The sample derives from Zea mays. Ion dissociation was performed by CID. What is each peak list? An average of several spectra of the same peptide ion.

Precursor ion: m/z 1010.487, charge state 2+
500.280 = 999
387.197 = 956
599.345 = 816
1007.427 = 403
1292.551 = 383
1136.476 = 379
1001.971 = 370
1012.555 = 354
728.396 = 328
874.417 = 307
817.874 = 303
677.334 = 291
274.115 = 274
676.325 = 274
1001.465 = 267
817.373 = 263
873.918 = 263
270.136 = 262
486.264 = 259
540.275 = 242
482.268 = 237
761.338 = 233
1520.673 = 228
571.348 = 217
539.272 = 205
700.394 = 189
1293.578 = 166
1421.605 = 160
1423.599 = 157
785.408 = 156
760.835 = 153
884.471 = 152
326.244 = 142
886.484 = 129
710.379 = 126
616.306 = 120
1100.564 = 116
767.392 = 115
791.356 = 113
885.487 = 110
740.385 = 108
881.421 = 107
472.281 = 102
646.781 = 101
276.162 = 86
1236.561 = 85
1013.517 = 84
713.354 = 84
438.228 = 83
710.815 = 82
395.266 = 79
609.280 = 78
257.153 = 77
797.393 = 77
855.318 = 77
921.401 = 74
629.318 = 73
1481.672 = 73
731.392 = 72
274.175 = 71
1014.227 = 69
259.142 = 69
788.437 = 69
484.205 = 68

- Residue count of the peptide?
  The peptide is 17 residues long.

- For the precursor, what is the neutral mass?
  From (m/z − 1.00728) × 2 we get 2018.959 Da.

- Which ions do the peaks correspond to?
  438.228 y3 +YQK | 539.272 y4 +T | 676.325 y5 +H | 791.356 y6 +D | 1007.427 y8 +SE | 1136.476 y9 +E | 1292.551 y11 +GV | 646.781 y11^2+ | 1421.605 y12 +E | 1520.673 y13 +V | 760.835 y13^2+ | 817.373 y14^2+ +L | 873.918 y15^2+ +L | 274.115 b2 +SW | 387.197 b3 +L | 500.280 b4 +L | 599.345 b5 +V | 728.396 b6 +E | 785.408 b7 +G | 884.471 b8 +V | 1013.517 b9 +E | 1481.672 b13 | 257.153 y2-18 | 482.268 b4-18 | 710.379 b6-18 | 767.392 b7-18 | 472.281 a4 | 571.348 a5 | 700.394 a6 | 1001.465 parent-18^2+ | 1001.971 parent-17^2+ | 326.244 internal LLV | 761.338 y13^2+ isotope | 817.874 y14^2+ isotope | 874.417 y15^2+ isotope | 885.487 b8 isotope

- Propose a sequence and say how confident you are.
  SWLLVEGVESEDHTYQK (prob. 99%)

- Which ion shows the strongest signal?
  mz=500.280; ion=b4; description=the first 4 residues (SWLL), charge 1+

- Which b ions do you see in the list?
  b2, b3, b4, b5, b6, b7, b8, b9 and b13.